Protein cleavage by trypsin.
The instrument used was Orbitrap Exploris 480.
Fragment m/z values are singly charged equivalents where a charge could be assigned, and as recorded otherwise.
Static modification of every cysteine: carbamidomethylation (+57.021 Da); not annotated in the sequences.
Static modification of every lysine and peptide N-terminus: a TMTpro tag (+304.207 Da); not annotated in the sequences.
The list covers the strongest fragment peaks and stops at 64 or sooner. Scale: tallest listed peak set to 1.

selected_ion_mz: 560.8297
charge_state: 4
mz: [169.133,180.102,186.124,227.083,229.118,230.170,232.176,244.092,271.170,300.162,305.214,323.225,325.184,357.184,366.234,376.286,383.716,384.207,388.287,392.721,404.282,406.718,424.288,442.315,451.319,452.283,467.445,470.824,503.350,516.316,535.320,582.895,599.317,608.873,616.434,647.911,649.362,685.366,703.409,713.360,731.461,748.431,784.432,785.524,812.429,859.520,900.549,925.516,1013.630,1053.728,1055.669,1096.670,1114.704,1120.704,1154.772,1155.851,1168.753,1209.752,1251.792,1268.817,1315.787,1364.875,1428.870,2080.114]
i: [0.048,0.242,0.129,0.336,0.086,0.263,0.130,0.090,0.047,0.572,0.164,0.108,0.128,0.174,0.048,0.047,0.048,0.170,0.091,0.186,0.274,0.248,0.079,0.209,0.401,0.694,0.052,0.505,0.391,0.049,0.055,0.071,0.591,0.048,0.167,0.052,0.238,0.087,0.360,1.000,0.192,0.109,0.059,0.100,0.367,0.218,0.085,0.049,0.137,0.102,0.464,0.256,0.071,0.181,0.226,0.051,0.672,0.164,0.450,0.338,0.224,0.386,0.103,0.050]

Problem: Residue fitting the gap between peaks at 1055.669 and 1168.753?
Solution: The gap comes to 113.084. The residue that fits is leucine or isoleucine (L/I), residue mass 113.084.

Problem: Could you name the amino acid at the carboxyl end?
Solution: The residue is lysine (K).

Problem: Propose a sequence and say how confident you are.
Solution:
  FM[Oxidation]NVLM[Oxidation]LDGKK, probability 99%

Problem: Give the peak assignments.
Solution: 305.21 tag ion, 424.29 a1, 442.32 y2^2+, 451.32 y1, 452.28 b1, 470.82 y3^2+, 535.32 b2-CH4SO, 599.32 b2, 649.36 b3-CH4SO, 685.37 a3, 713.36 b3, 748.43 b4-CH4SO, 784.43 a4, 812.43 b4, 925.52 b5, 1055.67 y4, 1168.75 y5, 1251.79 y6-CH4SO, 1315.79 y6, 1364.88 y7-CH4SO, 1428.87 y7